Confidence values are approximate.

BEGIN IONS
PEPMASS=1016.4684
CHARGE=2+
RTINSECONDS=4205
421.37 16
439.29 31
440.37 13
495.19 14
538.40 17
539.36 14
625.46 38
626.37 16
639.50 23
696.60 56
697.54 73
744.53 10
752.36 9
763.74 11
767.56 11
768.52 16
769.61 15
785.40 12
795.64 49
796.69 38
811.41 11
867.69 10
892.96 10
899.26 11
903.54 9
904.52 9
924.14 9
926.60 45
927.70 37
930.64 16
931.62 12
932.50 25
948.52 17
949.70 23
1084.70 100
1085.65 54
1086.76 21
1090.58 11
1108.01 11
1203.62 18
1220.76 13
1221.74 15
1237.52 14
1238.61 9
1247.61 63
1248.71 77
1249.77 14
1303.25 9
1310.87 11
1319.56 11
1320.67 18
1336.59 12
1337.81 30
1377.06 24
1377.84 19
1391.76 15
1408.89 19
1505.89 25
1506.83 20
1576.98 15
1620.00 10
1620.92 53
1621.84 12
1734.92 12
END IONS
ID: ANNLDQEYSAMVASVYEK [0.99]
Chemical formula: C87H134N22O32S
Calculated mass: 2030.9255 Da
Precursor error: -1.6 ppm
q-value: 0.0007
Source protein: Protein timeless (tim, P49021)
Organism: Drosophila melanogaster
Neutral mass: 2030.922 Da
Order not fixed by the main ion series: A1-N2, N3-L4, D5-E7, S9-A10, Y16-K18
Marked peaks: 421.37 [y3-H2O] | 439.29 [y3] | 440.37 [y3 M+1] | 538.40 [y4] | 625.46 [y5] | 626.37 [y5 M+1] | 639.50 [b6-NH3] | 696.60 [y6] | 767.56 [b7-H2O] | 768.52 [b7-NH3] | 785.40 [b7] | 795.64 [y7] | 924.14 [y16^2+] | 926.60 [y8] | 930.64 [b8-H2O] | 948.52 [b8] | 1084.70 [y10] | 1085.65 [y10 M+1] | 1220.76 [b11-NH3] | 1237.52 [b11] | 1238.61 [b11 M+1] | 1247.61 [y11] | 1319.56 [b12-NH3] | 1336.59 [b12] | 1620.00 [y14]

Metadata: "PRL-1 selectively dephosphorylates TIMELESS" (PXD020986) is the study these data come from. Sample source (organism): Drosophila melanogaster. S2 cells transfected with kinases, tagged TIM/PER and PRL-1 or PRL-1 dsRNA; copper induction, MG132 and cycloheximide; immunoprecipitation, SDS-PAGE band excision, in-gel digestion; LTQ Orbitrap Elite phosphosite identification (Proteome Discoverer msf results). Conditions of this sample: strain: S2; material: cells, immunoprecipitated gel band. Enzyme: trypsin. Instrument = LTQ Orbitrap Elite; fragmentation = CID. MS2 resolution: low (0.5 m/z tolerance).